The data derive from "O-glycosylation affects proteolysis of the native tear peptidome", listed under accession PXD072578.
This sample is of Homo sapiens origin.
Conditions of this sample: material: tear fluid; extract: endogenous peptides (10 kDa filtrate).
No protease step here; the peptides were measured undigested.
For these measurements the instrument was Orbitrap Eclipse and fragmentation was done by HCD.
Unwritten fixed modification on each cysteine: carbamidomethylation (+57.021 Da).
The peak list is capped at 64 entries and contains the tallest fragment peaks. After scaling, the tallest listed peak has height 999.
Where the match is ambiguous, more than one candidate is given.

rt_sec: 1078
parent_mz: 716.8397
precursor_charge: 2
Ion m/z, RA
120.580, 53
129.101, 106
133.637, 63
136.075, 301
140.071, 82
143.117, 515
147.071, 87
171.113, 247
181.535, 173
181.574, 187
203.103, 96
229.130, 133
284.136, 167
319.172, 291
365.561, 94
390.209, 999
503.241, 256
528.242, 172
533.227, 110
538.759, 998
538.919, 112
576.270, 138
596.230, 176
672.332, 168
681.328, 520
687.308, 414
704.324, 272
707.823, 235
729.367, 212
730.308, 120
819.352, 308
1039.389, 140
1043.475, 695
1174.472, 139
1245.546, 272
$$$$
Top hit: AVADTRDQADGSRA
Confidence: firm, 99%
Mods: none; Elemental formula: C55H93N21O24; Share of listed intensity explained: 65%; Cleavages seen: 8 of 13; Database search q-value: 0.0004; From protein: Polymeric immunoglobulin receptor (PIGR, P01833); Residues: 610-623; Organism: Homo sapiens; Observed mass: 1431.665 Da
Fragment assignments: 390.209 y4, 576.270 y6 +AD, 704.324 y7 +Q, 819.352 y8 +D, 538.759 y10(2+) +TR, 681.328 y13(2+) +VAD, 171.113 b2 +AV, 729.367 b7, 1043.475 b10 +QAD, 672.332 b13(2+) +GSR, 229.130 y2-NH3, 687.308 y7-NH3, 1245.546 y12-NH3, 143.117 a2